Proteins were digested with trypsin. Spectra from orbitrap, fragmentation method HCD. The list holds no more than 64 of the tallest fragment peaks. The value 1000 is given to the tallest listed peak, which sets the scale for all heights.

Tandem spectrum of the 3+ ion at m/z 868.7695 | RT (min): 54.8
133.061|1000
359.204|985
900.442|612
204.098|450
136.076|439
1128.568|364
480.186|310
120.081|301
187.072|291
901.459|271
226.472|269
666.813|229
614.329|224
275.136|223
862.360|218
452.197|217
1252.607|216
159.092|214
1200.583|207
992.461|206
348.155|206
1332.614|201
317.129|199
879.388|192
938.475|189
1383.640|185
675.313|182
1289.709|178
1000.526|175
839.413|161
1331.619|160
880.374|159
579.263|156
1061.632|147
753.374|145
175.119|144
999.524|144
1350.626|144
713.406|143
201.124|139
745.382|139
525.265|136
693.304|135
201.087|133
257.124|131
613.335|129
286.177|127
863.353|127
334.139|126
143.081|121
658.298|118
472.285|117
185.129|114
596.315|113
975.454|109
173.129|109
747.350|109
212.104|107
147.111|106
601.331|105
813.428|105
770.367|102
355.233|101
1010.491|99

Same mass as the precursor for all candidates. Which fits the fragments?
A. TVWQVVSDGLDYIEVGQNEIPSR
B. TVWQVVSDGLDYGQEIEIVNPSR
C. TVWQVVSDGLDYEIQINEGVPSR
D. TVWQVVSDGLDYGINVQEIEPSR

Answer A: TVWQVVSDGLDYIEVGQNEIPSR.

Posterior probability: 99%
Peak identities: y(3) at 359.204; y(8) at 900.442; immonium Y at 136.076; y(10) at 1128.568; b(5) at 614.329; immonium W at 159.092; b(11) at 1200.583; y(9) iso1 at 1000.526; y(1) at 175.119; y(9) at 999.524; b(6) at 713.406; b(2) at 201.124; int(VVS) at 286.177; y(4) at 472.285; b(5)-H2O at 596.315; a(2) at 173.129; y(5) at 601.331
Likely co-fragmented peptide: LLQMGDAAVSLMDAFR (2+), giving b(3) at 355.233; y(7) at 839.413; y(8) at 938.475; y(12) at 1252.607; y(13) at 1383.640